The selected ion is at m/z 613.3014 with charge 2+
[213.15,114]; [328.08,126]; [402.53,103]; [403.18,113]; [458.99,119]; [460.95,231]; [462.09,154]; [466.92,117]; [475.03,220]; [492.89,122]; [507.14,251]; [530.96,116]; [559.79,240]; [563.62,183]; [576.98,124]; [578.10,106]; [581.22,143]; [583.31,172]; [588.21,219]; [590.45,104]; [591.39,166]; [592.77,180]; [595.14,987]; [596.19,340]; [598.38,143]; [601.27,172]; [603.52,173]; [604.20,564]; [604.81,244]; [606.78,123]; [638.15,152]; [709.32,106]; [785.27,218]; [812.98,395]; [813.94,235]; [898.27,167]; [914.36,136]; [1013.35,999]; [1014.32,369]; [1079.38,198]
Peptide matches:
  VIDLM(diox)C(cam)PFAK, probability 90%
Theoretical neutral mass: 1224.5883 Da
Precursor error: -0.0 ppm
Share of listed intensity explained: 29%
Bond coverage: 5 of 9
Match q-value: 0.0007
Protein match: ATP synthase subunit beta (atpD, P0ABB6)
Position in protein: 133-142
Species: Escherichia coli
Precursor neutral mass: 1224.588 Da
Fragment matches: {"785.27": "y6", "898.27": "y7", "1013.35": "y8", "507.14": "y8^2", "563.62": "y9^2", "213.15": "b2", "328.08": "b3", "1079.38": "b9", "1014.32": "y8 isotope"}

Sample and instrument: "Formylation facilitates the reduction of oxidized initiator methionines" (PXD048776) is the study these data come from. The origin of the sample is Escherichia coli. Recorded for this sample: method: C18 nanoLC, Orbitrap Fusion Lumos, positive mode, DDA CID. Proteolysis was carried out with trypsin. Dissociation method: CID. The fragment scans are low resolution (about ±0.5 m/z).